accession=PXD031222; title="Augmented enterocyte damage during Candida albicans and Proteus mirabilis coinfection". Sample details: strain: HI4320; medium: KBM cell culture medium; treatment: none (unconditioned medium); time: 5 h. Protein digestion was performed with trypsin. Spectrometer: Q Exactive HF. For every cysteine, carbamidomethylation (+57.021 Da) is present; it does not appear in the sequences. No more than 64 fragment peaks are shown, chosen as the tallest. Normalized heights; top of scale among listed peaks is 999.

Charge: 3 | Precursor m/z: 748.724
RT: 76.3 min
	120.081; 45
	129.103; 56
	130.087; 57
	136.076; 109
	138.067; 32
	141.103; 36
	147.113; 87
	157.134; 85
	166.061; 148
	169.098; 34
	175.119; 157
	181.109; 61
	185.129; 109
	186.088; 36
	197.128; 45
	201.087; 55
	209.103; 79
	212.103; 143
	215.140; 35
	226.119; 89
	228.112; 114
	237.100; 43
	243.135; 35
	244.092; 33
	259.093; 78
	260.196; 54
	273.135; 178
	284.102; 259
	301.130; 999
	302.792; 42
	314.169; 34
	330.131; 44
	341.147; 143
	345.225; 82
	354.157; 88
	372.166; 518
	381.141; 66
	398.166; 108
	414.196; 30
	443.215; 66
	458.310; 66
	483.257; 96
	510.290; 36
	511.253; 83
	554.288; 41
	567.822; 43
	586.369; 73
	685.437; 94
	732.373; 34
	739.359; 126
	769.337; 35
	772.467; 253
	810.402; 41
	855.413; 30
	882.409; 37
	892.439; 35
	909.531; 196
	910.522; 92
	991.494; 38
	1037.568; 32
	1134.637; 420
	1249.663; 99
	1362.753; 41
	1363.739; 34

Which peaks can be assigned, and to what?
136.076 → imm(Y)
141.103 → internal AP-28
169.098 → internal AP
175.119 → y1
181.109 → internal HA-28
209.103 → internal HA
212.103 → internal PN
226.119 → internal PQ
244.092 → internal NE
273.135 → a2
301.130 → b2
341.147 → internal PNE
345.225 → y3
354.157 → b3-18
372.166 → b3
398.166 → internal PNEG
414.196 → internal NEGL
458.310 → y4
510.290 → y9-18^2
511.253 → internal PNEGL
567.822 → y10^2
586.369 → y5
685.437 → y6
772.467 → y7
882.409 → b8
909.531 → y8
1134.637 → y10
1249.663 → y11
1362.753 → y12

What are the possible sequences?
YHAPNEGLIDPQHSVQIGIR, probability 99%

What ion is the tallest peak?
The peak at m/z 301.130 belongs to b2, i.e. the first 2 residues (YH), charge 1+.

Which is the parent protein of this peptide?
Agmatinase (speB, B4F1A3, Proteus mirabilis), residues 170 to 189.